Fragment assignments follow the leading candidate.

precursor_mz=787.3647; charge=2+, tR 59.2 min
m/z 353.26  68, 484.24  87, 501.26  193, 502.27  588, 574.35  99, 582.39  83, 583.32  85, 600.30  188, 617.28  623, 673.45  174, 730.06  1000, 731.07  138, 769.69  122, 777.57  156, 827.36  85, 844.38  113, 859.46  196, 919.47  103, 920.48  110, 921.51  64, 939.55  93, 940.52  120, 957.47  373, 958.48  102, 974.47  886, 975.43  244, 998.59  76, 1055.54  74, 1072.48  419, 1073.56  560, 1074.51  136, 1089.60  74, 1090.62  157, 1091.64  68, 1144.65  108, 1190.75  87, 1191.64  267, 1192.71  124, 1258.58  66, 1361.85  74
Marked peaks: 502.27 (y4), 617.28 (y5 +D), 859.46 (y7 +EI), 974.47 (y8 +D), 1073.56 (y9 +V), 1144.65 (y10 +A), 1258.58 (y11 +N), 673.45 (y12(2+) +S), 730.06 (y13(2+) +L), 501.26 (b5), 600.30 (b6 +V), 844.38 (b8 +DE), 957.47 (b9 +I), 1072.48 (b10 +D), 582.39 (b6-18), 583.32 (b6-17), 827.36 (b8-17), 939.55 (b9-18), 940.52 (b9-17), 484.24 (b5-17 or y4-18), 958.48 (b9 iso1), 975.43 (y8 iso1), 1074.51 (y9 iso1)
Candidates:
- DLSNAVDEIDPEEK - 0.99
Modified residues: none
Formula: C65H104N16O29
Calculated mass: 1572.7155 Da
Error: -0.4 ppm
Cleavages seen: 10 of 13
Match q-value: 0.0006
Protein: Polymer-forming protein (SAMN02745229_03304, A0A1M6CB64)
Order not shown by the fragments: P11-K14

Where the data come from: The sample: medium: YCFA medium. Enzyme: trypsin. Fragmentation | CID. Fragments were measured at unit resolution, so match them within 0.5 m/z.